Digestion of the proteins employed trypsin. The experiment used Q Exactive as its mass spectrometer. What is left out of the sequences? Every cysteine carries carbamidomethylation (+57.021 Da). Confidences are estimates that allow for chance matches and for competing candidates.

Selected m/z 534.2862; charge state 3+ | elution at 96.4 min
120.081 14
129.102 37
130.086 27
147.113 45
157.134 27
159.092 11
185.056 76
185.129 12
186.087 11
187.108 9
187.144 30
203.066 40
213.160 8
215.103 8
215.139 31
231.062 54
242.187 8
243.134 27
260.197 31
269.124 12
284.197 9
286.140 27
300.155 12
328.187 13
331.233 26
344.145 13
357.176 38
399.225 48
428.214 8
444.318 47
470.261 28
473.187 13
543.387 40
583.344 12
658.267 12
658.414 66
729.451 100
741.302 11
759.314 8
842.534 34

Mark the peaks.
  147.11 y1
  260.20 y2
  331.23 y3
  444.32 y4
  543.39 y5
  658.41 y6
  729.45 y7
  842.53 y8
  231.06 b2
  344.15 b3
  473.19 b4
  658.27 b6
  759.31 b7
  129.10 y1-H2O
  130.09 y1-NH3
  242.19 y2-H2O
  741.30 b7-H2O
  203.07 a2
  157.13 int LA-CO
  185.13 int LA
  186.09 int NA
  187.11 int DV-CO
  187.14 int TL-CO
  213.16 int VL
  215.10 int DV
  215.14 int TL
  243.13 int LE
  284.20 int VLA
  286.14 int ADV
  300.16 int LAD
  328.19 int DVL
  357.18 int LEN
  399.23 int LADV
  428.21 int LENA

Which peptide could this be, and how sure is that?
{"DDLENATLADVLALK": 0.99}

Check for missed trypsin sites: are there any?
No.